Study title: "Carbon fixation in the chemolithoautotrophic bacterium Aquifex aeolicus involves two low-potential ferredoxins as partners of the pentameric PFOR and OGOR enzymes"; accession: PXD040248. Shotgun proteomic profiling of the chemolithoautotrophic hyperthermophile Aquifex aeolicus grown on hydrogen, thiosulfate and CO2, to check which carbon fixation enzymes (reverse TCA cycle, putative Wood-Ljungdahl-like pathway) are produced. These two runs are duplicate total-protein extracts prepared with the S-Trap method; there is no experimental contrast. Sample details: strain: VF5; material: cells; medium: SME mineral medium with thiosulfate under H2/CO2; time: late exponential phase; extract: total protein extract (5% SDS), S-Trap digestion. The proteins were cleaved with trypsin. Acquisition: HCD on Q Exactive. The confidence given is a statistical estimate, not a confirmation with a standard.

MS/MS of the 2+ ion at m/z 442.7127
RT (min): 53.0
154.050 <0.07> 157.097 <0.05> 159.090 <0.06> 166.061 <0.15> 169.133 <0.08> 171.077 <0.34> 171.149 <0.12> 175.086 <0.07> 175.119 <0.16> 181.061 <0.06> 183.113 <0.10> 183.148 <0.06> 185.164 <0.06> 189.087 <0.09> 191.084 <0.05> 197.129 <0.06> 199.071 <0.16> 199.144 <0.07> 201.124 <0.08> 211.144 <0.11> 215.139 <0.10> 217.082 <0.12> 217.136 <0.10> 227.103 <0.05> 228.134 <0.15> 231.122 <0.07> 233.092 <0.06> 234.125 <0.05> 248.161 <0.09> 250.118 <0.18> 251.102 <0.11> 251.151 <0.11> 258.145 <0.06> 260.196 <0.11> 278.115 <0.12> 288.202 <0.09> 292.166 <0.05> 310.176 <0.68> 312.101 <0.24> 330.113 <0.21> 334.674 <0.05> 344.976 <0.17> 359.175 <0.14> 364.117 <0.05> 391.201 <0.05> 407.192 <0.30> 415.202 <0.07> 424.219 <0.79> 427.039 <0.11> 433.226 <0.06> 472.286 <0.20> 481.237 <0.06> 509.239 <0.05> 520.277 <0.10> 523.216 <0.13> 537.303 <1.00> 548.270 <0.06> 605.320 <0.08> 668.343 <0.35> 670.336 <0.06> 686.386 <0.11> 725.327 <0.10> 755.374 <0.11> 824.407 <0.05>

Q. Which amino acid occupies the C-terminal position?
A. Residue: lysine (K).

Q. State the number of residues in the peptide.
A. Length: 7 residues.

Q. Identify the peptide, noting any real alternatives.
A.
1. ESMLNYK: 99%

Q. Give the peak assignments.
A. 189.087 a2; 199.071 b2-H2O; 217.082 b2; 228.134 internal-LN; 250.118 internal-NY-CO; 278.115 internal-NY; 292.166 y2-H2O; 310.176 y2; 330.113 b3-H2O; 334.674 y5++; 359.175 internal-MLN; 407.192 y3-NH3; 424.219 y3; 520.277 y4-NH3; 537.303 y4; 668.343 y5; 755.374 y6